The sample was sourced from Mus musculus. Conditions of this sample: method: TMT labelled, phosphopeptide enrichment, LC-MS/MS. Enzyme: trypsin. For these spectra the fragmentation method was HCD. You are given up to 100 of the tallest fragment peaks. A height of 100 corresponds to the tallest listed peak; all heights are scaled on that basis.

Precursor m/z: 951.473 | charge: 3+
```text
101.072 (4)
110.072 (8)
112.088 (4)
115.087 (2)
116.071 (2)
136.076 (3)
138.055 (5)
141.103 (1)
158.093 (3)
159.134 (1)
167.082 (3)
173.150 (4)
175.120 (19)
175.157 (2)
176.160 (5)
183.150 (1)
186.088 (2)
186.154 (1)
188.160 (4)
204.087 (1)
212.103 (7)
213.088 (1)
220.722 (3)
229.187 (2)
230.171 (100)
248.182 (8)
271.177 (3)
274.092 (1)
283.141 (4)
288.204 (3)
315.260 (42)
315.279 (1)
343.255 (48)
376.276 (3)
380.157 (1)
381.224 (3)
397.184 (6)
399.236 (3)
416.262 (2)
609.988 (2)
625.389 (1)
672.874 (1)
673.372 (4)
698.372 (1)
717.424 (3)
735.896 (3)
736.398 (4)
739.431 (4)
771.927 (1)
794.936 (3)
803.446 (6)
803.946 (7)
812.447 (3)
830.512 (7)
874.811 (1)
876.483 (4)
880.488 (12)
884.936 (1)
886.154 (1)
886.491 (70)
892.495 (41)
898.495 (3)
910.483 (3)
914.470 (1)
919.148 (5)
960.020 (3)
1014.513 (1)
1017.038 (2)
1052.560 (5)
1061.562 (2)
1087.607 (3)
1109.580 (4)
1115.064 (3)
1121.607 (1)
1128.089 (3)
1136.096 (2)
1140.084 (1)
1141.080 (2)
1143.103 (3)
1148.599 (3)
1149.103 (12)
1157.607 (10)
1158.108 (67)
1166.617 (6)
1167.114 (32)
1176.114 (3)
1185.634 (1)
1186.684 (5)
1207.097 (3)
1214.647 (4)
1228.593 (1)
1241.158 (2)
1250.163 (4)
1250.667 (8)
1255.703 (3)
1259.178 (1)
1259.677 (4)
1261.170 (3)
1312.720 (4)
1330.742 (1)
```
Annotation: 175.120 is y1; 288.204 is y2; 416.262 is y3; 717.424 is y6; 830.512 is y7; 1087.607 is y9; 1186.684 is y10; 343.255 is b1; 625.389 is b4; 739.431 is b5; 158.093 is y1-NH3; 271.177 is y2-NH3; 399.236 is y3-NH3; 1255.703 is y11-H3PO4; 1312.720 is y12-H3PO4; 803.446 is y14-H3PO4^2; 672.874 is b11-H3PO4^2; 315.260 is a1; 283.141 is int(PNA); 397.184 is int(PNAN); 101.072 is Q immonium; 110.072 is H immonium; 112.088 is R-NH3 immonium; 230.171 is cleaved tag; 803.946 is y14-H3PO4^2 iso1
Proposed peptide: [TMT6plex]-IPNANVS[Phospho]GSHRGS[Phospho]VQELSTIQIR
Estimated confidence: 55%
Runners-up: [TMT6plex]-IPNANVSGS[Phospho]HRGS[Phospho]VQELSTIQIR 40%
Same sequence; the site is what is uncertain.
Protein: A-type voltage-gated potassium channel KCND2 (Kcnd2, Q9Z0V2)
Observed mass: 2851.397 Da